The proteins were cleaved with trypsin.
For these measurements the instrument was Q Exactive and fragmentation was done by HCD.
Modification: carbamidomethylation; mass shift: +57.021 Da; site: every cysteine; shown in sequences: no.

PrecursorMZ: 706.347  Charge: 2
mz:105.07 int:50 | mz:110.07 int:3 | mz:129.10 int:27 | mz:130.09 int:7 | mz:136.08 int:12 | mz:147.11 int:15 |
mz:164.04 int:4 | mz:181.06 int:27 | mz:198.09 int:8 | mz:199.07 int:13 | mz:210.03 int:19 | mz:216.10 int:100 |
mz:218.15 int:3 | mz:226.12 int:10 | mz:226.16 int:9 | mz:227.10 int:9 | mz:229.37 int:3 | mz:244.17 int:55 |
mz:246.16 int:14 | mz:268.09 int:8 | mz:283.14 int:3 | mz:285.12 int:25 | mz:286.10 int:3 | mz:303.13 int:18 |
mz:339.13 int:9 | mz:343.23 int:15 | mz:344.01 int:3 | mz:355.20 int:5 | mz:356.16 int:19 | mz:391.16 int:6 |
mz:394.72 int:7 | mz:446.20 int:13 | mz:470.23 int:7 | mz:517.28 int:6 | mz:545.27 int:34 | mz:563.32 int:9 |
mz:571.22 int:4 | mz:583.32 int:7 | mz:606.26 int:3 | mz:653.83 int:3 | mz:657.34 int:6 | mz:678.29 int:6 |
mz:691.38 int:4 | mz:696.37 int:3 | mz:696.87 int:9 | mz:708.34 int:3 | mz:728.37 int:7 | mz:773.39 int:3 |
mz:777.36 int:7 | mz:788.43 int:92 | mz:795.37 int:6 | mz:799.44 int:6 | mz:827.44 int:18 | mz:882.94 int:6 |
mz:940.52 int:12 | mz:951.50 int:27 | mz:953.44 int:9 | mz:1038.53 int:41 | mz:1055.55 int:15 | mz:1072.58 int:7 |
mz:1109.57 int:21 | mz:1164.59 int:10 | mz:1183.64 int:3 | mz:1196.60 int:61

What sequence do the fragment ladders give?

With m/z 706.347 and charge 2+, the precursor has a neutral mass of 1410.679 Da.

For the y series, read from the C-terminus and start from water plus a proton (19.018):
y1 147.11: +128.09 = K
y2 244.17: +97.06 = P
y3 343.23: +99.06 = V
y5 563.32: +220.09 = a gap, perhaps G + Y
y6 691.38: +128.06 = Q
y7 788.43: +97.05 = P
y8 951.50: +163.07 = Y
y9 1038.53: +87.03 = S
y10 1109.57: +71.04 = A
y11 1196.60: +87.03 = S
Taking the last y ion from MH+ leaves 215.09 = a gap, perhaps N + T, or Q + S

With a proton (1.007) as the starting point, the b ladder from the N-terminus reads:
b2 216.10: +215.09 = a gap, perhaps N + T, or Q + S
b3 303.13: +87.03 = S

That gives (215.09 Da)SASYPQ(220.09 Da)VPK; these steps do not settle the rest.

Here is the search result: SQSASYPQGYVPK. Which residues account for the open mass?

SQ weighs 215.091, for the gap of 215.09.
GY weighs 220.085, for the gap of 220.09.
Calculated mass 1410.678 Da; observed 1410.679 Da.

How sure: 99%
Fragment annotation: 147.11 [y1], 244.17 [y2], 343.23 [y3], 563.32 [y5], 691.38 [y6], 788.43 [y7], 394.72 [y7(2+)], 951.50 [y8], 1038.53 [y9], 1109.57 [y10], 1196.60 [y11], 216.10 [b2], 303.13 [b3], 129.10 [y1-H2O], 130.09 [y1-NH3], 226.16 [y2-H2O], 653.83 [y12-H2O(2+)], 198.09 [b2-H2O], 199.07 [b2-NH3], 285.12 [b3-H2O], 286.10 [b3-NH3], 356.16 [b4-H2O], 606.26 [b6-H2O], 226.12 [internal PQ], 283.14 [internal PQG], 446.20 [internal YPQG], 545.27 [internal PQGYV], 136.08 [Y immonium]